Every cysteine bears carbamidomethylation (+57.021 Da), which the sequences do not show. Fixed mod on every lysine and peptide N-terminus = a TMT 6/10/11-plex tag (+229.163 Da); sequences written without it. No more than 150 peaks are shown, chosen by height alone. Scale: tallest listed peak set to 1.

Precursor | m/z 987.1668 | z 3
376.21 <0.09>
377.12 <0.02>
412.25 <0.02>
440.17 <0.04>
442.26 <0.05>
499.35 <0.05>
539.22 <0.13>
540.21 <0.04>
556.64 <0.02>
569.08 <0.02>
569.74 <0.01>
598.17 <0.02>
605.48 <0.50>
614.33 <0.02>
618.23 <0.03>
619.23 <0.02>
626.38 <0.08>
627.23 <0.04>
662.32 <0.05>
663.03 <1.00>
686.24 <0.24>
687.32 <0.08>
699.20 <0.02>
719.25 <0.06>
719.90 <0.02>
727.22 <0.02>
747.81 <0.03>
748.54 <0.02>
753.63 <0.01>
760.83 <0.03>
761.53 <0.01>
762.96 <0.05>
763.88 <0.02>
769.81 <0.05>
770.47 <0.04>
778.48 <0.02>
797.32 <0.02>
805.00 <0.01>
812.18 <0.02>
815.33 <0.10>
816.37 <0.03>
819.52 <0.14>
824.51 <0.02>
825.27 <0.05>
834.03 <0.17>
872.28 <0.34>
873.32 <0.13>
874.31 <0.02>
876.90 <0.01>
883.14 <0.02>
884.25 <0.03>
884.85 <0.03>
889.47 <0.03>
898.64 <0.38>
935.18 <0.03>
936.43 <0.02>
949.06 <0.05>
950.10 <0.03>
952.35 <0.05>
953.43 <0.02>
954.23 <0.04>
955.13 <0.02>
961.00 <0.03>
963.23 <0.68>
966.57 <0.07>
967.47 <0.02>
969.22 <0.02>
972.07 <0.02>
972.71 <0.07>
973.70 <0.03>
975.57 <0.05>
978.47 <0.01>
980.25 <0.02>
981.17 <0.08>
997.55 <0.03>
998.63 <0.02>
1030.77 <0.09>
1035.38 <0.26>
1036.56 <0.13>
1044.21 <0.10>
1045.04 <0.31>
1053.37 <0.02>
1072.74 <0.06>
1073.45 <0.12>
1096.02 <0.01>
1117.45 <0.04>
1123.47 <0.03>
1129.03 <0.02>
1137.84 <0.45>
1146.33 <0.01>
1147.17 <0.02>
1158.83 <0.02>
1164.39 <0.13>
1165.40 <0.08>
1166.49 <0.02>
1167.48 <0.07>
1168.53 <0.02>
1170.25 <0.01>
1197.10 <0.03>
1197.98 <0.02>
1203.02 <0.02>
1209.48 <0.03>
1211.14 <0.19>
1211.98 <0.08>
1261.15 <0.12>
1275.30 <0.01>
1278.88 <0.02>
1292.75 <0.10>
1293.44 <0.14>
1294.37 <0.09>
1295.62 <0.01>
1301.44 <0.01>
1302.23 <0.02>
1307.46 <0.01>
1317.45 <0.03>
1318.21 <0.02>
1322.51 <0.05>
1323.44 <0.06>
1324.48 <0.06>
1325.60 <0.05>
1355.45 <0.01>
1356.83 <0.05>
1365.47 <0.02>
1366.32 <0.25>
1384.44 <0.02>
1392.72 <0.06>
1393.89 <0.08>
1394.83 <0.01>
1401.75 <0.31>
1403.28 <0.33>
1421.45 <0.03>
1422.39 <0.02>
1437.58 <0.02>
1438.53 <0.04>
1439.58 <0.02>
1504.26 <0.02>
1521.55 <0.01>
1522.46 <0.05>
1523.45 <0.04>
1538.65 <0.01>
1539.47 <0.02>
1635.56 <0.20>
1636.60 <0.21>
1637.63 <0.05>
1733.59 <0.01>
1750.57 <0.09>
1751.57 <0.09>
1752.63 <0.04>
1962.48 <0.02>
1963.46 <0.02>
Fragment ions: 376.21 y(1) | 539.22 y(2) | 686.24 y(3) | 815.33 y(4) | 872.28 y(5) | 1035.38 y(6) | 1164.39 y(7) | 1293.44 y(8) | 1421.45 y(9) | 1635.56 y(11) | 1750.57 y(12) | 1167.48 y(17)(2+) | 440.17 b(2) | 626.38 b(3) | 727.22 b(4) | 442.26 b(5)(2+) | 997.55 b(6) | 1209.48 b(8) | 605.48 b(8)(2+) | 1324.48 b(9) | 663.03 b(9)(2+) | 1437.58 b(10) | 719.25 b(10)(2+) | 1538.65 b(11) | 769.81 b(11)(2+) | 834.03 b(12)(2+) | 898.64 b(13)(2+) | 963.23 b(14)(2+) | 1044.21 b(15)(2+) | 1073.45 b(16)(2+) | 1137.84 b(17)(2+) | 1211.14 b(18)(2+) | 1292.75 b(19)(2+) | 412.25 a(2) | 377.12 y(1) M+1 | 540.21 y(2) M+1 | 627.23 b(3) M+1 | 687.32 y(3) M+1 | 816.37 y(4) M+1 | 873.32 y(5) M+1 | 998.63 b(6) M+1 | 1036.56 y(6) M+1 | 1165.40 y(7) M+1 | 1294.37 y(8) M+1 | 1325.60 b(9) M+1 | 1422.39 y(9) M+1 | 1636.60 y(11) M+1 | 1751.57 y(12) M+1
Assignment: PIWTRNPDDITQEEYGEFYK
Probability: 0.99
Mods: only the fixed ones; Chemical formula: C130[13C]8H201N29[15N]2O41; Mass error: -0.7 ppm; Share of listed intensity explained: 62%; Source protein: Heat shock protein HSP 90-beta (Hsp90ab1, P11499); Position in protein: 287-306

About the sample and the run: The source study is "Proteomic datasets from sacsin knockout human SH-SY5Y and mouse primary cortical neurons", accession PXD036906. Origin (species): Mus musculus. The protease used was trypsin. For these spectra the fragmentation method was CID. Low-resolution MS/MS; allow 0.5 m/z on fragment masses.